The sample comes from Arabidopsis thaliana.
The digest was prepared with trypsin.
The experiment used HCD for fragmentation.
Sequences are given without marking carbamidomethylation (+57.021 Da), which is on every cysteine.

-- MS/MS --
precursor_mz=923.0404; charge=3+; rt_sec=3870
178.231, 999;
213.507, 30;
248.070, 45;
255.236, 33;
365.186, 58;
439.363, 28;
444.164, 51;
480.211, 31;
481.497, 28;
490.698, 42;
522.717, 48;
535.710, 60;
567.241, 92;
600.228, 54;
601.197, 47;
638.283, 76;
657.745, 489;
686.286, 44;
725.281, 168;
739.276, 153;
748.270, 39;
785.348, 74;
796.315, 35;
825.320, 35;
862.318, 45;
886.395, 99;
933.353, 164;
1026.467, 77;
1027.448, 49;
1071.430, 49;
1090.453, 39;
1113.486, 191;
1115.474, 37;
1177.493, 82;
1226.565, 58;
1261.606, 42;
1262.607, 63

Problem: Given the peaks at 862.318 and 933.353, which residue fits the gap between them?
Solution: The gap comes to 71.035. The residue that fits is alanine (A), residue mass 71.037.

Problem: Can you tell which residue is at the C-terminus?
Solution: K, that is, lysine.

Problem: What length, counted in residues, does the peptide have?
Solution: Length: 24 residues.

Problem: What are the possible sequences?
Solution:
1) SCSHEFNAHEDYISGM[Oxidation]TFASDSMK - near certain

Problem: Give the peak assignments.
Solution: 657.745 (b(11)++); 1113.486 (y(11)-CH4SO); 933.353 (b(8)); 739.276 (b(12)++); 886.395 (y(8)); 567.241 (y(5)); 1177.493 (y(11)); 638.283 (y(6)); 785.348 (y(7)); 535.710 (b(9)++); 365.186 (y(3)); 1226.565 (y(12)-CH4SO); 600.228 (b(10)++); 601.197 (b(5)); 862.318 (b(7)); 248.070 (b(2)); 748.270 (b(6)); 1090.453 (y(10)); 480.211 (y(4))

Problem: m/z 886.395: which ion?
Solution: The signal at m/z 886.395 is annotated y(8): the last 8 residues (TFASDSMK), charge 1+.

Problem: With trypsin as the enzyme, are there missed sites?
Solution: There are none.

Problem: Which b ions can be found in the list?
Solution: b2, b5, b6, b7, b8, b9, b10, b11 and b12.

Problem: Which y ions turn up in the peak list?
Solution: y3, y4, y5, y6, y7, y8, y10 and y11.